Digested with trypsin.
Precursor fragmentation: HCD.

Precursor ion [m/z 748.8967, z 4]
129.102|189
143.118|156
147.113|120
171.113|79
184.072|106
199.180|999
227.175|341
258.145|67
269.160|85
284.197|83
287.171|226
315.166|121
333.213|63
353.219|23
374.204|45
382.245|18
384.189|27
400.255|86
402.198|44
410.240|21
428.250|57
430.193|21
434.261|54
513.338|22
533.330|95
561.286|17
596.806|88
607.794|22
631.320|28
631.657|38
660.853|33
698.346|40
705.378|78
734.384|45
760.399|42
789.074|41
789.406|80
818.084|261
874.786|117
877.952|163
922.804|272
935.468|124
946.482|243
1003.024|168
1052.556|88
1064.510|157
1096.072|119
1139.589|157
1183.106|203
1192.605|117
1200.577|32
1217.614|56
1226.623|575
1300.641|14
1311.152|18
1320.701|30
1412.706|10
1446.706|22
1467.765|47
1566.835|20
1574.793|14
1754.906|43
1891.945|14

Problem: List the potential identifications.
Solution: ILGSGISSSSVLHGMVFKKETEGDVTSVK
P(correct): 0.99

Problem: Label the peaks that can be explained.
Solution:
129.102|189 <y1-H2O>
143.118|156 <internal-LG-CO>
147.113|120 <y1>
171.113|79 <internal-LG>
184.072|106 <?>
199.180|999 <a2>
227.175|341 <b2>
258.145|67 <internal-KE>
269.160|85 <?>
284.197|83 <b3>
287.171|226 <?>
315.166|121 <internal-LGSG>
333.213|63 <y3>
353.219|23 <b4-H2O>
374.204|45 <?>
382.245|18 <?>
384.189|27 <?>
400.255|86 <a5>
402.198|44 <?>
410.240|21 <b5-H2O>
428.250|57 <b5>
430.193|21 <?>
434.261|54 <y4>
513.338|22 <?>
533.330|95 <y5>
561.286|17 <?>
596.806|88 <y11^2+>
607.794|22 <?>
631.320|28 <y17^3+>
631.657|38 <y17^3+ 13C>
660.853|33 <y12^2+>
698.346|40 <?>
705.378|78 <y7>
734.384|45 <y13^2+>
760.399|42 <?>
789.074|41 <y22^3+>
789.406|80 <y22^3+ 13C>
818.084|261 <y23^3+>
874.786|117 <y25^3+>
877.952|163 <y16^2+>
922.804|272 <y27^3+>
935.468|124 <y9>
946.482|243 <y17^2+>
1003.024|168 <y18^2+>
1052.556|88 <y19^2+>
1064.510|157 <y10>
1096.072|119 <y20^2+>
1139.589|157 <y21^2+>
1183.106|203 <y22^2+>
1192.605|117 <y11>
1200.577|32 <?>
1217.614|56 <y23-H2O^2+>
1226.623|575 <y23^2+>
1300.641|14 <?>
1311.152|18 <?>
1320.701|30 <y12>
1412.706|10 <?>
1446.706|22 <?>
1467.765|47 <y13>
1566.835|20 <y14>
1574.793|14 <?>
1754.906|43 <y16>
1891.945|14 <y17>

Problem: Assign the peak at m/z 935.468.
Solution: The ion y9 gives the peak at m/z 935.468; it corresponds to the last 9 residues (TEGDVTSVK), charge 1+.

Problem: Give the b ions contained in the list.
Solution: b2, b3 and b5.

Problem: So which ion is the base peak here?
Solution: At m/z 199.180 the ion is a2, which denotes the first 2 residues (IL), charge 1+, minus CO.

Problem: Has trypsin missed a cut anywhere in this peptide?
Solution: 2 left uncut: after K18 and K19.